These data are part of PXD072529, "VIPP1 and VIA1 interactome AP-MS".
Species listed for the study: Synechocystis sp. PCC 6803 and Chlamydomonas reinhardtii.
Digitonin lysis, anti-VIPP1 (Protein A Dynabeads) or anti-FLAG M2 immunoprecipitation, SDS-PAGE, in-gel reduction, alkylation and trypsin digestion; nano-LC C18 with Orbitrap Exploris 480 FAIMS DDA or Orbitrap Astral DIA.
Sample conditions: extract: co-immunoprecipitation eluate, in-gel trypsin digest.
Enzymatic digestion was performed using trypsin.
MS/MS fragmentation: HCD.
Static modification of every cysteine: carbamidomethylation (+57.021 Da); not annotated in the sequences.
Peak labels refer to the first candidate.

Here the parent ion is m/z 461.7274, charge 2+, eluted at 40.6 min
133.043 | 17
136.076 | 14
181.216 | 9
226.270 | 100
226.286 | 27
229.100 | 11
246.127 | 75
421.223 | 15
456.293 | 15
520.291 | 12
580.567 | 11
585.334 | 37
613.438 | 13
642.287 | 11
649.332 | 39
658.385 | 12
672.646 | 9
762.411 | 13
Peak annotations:
421.223 → y3 +M[Oxidation]VR
520.291 → y4 +V
649.332 → y5 +E
762.411 → y6 +L
456.293 → y4-CH4SO
585.334 → y5-CH4SO
133.043 → a1
246.127 → a2
Best candidate: CLEVM[Oxidation]VR, probability 0.99
Chemical formula: C37H67N11O12S2
Calculated mass: 921.4412 Da
Matched intensity: 51%
Backbone bonds with an ion: 4 of 6
Protein's organism: Chlamydomonas reinhardtii
Neutral mass: 921.440 Da
Order not fixed by the main ion series: M5-R7